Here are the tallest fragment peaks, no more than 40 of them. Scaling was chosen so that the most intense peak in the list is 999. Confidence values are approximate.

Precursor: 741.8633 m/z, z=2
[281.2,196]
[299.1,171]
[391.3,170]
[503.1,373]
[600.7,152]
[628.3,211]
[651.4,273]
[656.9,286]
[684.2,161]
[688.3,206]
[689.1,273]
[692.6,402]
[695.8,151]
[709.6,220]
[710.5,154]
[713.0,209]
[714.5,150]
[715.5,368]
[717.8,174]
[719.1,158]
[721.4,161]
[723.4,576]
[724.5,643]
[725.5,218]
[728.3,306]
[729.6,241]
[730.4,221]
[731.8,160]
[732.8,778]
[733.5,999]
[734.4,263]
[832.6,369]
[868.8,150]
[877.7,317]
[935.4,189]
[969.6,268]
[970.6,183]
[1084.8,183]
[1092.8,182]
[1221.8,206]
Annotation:
391.3 → y3
733.5 → y6
832.6 → y7
969.6 → y8
1084.8 → y9
600.7 → y10++
656.9 → y11++
692.6 → y12++
651.4 → b6
1092.8 → b10
1221.8 → b11
732.8 → precursor-H2O++
734.4 → y6 isotope
970.6 → y8 isotope
Match: VALDDHVENVESR
Match confidence: near certain
Other contenders: -
Mods: none
Elemental formula: C61H99N19O24
Matched intensity: 43%
Bonds covered: 9 of 12
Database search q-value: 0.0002
Measured neutral mass: 1481.712 Da

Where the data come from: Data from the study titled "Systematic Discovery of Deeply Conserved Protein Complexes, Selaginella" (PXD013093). In terms of species, the sample is from Selaginella moellendorffii. Experimental condition: run type: fraction series; material: green tissue; extract: native protein extract, size exclusion chromatography; fraction: SEC fraction 05. Cleavage enzyme: trypsin. Recorded on Orbitrap Fusion Lumos. Low-resolution MS/MS; allow 0.5 m/z on fragment masses.